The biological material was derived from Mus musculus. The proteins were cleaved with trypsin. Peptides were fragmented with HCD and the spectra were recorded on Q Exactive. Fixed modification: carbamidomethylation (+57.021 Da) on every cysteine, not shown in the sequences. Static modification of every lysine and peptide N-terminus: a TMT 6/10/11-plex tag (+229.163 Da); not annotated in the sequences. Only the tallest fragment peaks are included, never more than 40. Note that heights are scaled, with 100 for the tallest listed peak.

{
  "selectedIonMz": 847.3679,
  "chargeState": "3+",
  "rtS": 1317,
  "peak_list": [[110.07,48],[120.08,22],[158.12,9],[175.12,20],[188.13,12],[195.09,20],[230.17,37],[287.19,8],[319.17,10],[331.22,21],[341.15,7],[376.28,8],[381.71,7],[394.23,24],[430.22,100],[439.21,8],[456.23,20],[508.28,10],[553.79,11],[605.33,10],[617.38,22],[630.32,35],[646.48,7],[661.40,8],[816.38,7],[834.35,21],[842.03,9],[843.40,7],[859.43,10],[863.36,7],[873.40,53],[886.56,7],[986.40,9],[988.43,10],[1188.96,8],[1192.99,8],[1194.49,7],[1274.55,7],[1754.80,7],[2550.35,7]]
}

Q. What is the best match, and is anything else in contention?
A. TCRPDQFECEDGSCIHGSR [0.99]

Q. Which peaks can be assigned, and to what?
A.
  110.07 immonium H
  120.08 immonium F
  175.12 y1
  195.09 int HG
  230.17 whole tag
  319.17 y3
  331.22 b1
  341.15 int PDQ
  430.22 b5^2
  439.21 y4-NH3
  456.23 y4
  630.32 b3-NH3
  816.38 y7
  834.35 b11^2
  859.43 b5
  873.40 y8
  986.40 b14^2
  988.43 y9

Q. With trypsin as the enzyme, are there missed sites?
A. None were missed.

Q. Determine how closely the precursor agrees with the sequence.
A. The computed m/z is 847.3687; the error is therefore -0.9 ppm.

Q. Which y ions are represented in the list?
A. y1, y3, y4, y7, y8 and y9.

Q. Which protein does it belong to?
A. Very low-density lipoprotein receptor (Vldlr, P98156), residues 277 to 295.